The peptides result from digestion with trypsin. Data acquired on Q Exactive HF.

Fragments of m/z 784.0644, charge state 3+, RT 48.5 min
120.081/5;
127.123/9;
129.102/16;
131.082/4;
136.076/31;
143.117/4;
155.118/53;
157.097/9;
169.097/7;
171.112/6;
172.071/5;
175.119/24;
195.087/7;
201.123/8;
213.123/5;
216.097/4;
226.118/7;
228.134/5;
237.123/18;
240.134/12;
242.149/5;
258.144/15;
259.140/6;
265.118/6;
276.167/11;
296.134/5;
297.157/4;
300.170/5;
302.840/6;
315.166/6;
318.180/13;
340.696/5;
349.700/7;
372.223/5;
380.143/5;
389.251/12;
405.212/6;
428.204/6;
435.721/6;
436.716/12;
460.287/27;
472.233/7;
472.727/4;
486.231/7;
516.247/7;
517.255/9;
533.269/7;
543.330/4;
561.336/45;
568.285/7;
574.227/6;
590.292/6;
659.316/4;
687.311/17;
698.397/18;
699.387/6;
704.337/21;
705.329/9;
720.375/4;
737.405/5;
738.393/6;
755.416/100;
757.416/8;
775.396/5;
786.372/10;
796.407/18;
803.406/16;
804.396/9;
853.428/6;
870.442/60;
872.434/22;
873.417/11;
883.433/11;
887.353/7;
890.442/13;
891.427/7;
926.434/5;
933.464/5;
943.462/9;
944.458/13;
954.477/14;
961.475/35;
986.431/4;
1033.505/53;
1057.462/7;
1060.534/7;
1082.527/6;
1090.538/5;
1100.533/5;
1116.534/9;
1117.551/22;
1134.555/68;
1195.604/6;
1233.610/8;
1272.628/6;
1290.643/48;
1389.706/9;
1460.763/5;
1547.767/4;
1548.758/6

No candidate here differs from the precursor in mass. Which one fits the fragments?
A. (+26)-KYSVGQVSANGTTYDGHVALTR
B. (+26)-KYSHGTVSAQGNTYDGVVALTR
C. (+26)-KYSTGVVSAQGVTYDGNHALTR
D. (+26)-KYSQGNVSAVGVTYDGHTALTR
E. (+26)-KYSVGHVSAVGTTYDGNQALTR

Candidate D.

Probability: 90%
Annotation:
  755.416 y7
  1134.555 y10
  870.442 y8
  1033.505 y9
  155.118 b1
  1290.643 y12
  561.336 y5
  961.475 b9
  136.076 immonium Y
  460.287 y4
  175.119 y1
  1117.551 b11
  872.434 b8-H2O
  704.337 b6
  698.397 y6
  237.123 int TY-CO
  687.311 b6-NH3
  803.406 b7
  129.102 int VG-CO
  258.144 int VSA
  890.442 b8
  944.458 b9-NH3
  318.180 b2
  240.134 int VSA-H2O
  389.251 y3
  436.716 b8-H2O++
  873.417 b8-NH3
  276.167 y2
  786.372 b7-NH3
  157.097 int VG
  127.123 a1
  517.255 y9++
  943.462 b9-H2O
  1389.706 y13
  1116.534 y10-H2O
  1233.610 y11
  201.123 int VT
  516.247 b4-NH3
  349.700 y6++
  472.233 b9-H2O++
  533.269 b4
  195.087 int GH
  1060.534 b10
  171.112 int AV
  405.212 b3
  590.292 b5
  1272.628 y12-H2O
  738.393 y7-NH3
  435.721 y8++
  315.166 int SAVG
  1548.758 y15 M+1
  259.140 y2-NH3
  265.118 int TY
  853.428 y8-NH3
  228.134 int AVG
  172.071 int GN
  372.223 y3-NH3
  300.170 b2-H2O
  1100.533 b11-NH3
  340.696 y6-H2O++
  296.134 int GHT
  380.143 int TYD
  737.405 y7-H2O
  1460.763 y14
  1547.767 y15
  216.097 int SQ
  472.727 b9-NH3++
  543.330 y5-H2O
  143.117 int AV-CO